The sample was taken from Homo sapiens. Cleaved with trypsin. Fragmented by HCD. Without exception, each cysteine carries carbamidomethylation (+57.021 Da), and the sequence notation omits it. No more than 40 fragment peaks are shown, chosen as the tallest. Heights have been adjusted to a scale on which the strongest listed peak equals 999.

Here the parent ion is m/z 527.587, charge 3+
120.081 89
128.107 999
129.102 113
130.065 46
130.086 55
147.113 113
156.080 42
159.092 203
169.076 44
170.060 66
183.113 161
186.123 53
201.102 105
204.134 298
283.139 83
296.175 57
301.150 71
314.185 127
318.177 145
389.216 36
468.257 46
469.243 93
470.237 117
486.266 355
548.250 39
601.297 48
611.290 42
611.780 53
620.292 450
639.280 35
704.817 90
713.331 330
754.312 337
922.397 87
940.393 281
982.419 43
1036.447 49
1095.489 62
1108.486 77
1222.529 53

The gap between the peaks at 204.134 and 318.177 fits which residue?
The step is 114.043; asparagine (N) has residue mass 114.043 and matches it.

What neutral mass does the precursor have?
1579.739 Da, which is the difference m/z − 1.00728 multiplied by 3.

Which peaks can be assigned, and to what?
147.11 (y1 +K); 204.13 (y2 +G); 318.18 (y3 +N); 389.22 (y4 +A); 486.27 (y5 +P); 601.30 (y6 +D); 301.15 (y6++); 620.29 (y11++); 713.33 (y12++ +W); 1095.49 (b8); 548.25 (b8++); 129.10 (y1-H2O); 130.09 (y1-NH3); 186.12 (y2-H2O); 469.24 (y5-NH3); 611.29 (y11-H2O++); 611.78 (y11-NH3++); 704.82 (y12-NH3++); 128.11 (a1); 314.19 (a2); 283.14 (int. PAN); 120.08 (Imm-F); 159.09 (Imm-W)

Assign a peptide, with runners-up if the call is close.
{"[+42.0106]-LWGDRYFDPANGK": "99%"}

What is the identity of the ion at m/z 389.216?
The annotation at m/z 389.216 is y4, which stands for the last 4 residues (ANGK), charge 1+.

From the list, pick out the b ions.
b8.